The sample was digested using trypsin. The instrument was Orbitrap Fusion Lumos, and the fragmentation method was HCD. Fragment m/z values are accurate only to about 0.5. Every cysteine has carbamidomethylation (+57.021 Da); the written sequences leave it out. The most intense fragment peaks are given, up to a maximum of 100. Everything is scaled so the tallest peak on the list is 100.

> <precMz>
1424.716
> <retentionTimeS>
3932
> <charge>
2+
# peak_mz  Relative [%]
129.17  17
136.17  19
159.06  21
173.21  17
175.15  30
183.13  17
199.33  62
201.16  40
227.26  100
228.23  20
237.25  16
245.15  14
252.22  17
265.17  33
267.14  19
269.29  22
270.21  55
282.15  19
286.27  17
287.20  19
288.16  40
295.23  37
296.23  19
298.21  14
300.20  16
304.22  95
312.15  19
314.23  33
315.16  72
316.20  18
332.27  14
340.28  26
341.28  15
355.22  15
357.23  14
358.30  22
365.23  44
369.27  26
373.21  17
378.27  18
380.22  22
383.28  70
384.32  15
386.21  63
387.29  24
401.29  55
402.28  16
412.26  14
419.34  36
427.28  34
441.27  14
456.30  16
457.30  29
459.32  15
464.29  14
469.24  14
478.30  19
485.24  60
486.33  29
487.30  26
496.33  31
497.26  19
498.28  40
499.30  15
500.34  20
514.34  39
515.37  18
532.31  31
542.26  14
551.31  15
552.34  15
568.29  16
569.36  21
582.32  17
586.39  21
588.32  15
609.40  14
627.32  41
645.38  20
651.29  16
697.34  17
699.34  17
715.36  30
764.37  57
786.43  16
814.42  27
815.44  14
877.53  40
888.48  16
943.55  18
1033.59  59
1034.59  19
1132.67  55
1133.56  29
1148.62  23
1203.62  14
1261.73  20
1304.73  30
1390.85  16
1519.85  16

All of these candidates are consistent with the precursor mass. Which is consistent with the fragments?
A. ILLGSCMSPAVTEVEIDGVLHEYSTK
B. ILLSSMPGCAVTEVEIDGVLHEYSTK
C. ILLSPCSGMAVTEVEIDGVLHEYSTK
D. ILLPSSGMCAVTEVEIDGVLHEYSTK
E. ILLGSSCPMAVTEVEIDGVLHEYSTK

The peptide is ILLSSMPGCAVTEVEIDGVLHEYSTK (B). Ion matches (b and y): 10 for A, 13 for B, 11 for C, 10 for D and 10 for E.

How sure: near certain
Marked peaks:
y4: 498.28
y5 +E: 627.32
y6 +H: 764.37
y7 +L: 877.53
y9 +GV: 1033.59
y10 +D: 1148.62
y11 +I: 1261.73
y12 +E: 1390.85
b2 +IL: 227.26
b3 +L: 340.28
b4 +S: 427.28
b5 +S: 514.34
b6 +M: 645.38
y1-18: 129.17
b5-18: 496.33
a2: 199.33
imm(Y): 136.17
y4 M+1: 499.30
y9 M+1: 1034.59